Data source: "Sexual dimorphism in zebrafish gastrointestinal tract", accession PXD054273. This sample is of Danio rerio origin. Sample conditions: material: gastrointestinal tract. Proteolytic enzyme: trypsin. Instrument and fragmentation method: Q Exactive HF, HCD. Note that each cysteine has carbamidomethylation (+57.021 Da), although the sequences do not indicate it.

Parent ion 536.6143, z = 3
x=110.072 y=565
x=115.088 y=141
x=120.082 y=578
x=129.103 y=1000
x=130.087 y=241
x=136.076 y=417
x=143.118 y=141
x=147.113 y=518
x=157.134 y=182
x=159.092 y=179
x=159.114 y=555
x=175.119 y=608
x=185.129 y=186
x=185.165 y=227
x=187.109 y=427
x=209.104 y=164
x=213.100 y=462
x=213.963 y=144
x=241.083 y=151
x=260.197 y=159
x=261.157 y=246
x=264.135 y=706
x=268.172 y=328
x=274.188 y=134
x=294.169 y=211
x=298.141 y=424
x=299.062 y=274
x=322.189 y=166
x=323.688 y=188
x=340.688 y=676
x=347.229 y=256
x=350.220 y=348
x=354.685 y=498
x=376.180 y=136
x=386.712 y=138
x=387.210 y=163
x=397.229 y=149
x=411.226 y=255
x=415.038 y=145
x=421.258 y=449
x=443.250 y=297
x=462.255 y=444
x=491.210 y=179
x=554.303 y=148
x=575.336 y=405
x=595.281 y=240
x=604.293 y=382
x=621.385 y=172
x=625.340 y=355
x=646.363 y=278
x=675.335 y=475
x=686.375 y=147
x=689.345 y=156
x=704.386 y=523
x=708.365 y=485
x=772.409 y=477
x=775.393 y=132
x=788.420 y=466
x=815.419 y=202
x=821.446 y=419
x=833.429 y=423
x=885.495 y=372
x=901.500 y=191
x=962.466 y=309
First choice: VIHAPQEEEIDSLK (prob. 99%)
Mods: none | Calculated mass: 1606.8203 Da | Matched intensity: 34% | Backbone bonds with an ion: 10 of 13 | Protein match: Magnesium transporter NIPA2 isoform X1 (nipa2, A0A8M2BDB1) | Protein's organism: Danio rerio | Neutral mass: 1606.821 Da | Peptide ends: one end was not made by the enzyme | Order not shown by the fragments: V1-H3, P5-Q6
Assigned peaks:
ion	m/z
imm H	110.072
y1-H2O	129.103
y1-NH3	130.087
y1	147.113
a2	185.165
y2	260.197
int IHA	322.189
b6^2	323.688
y3	347.229
b3	350.220
b4	421.258
y4	462.255
y5	575.336
b6	646.363
y6-H2O	686.375
y12-H2O^2	689.345
y6	704.386
y7-H2O	815.419
y7	833.429
y8	962.466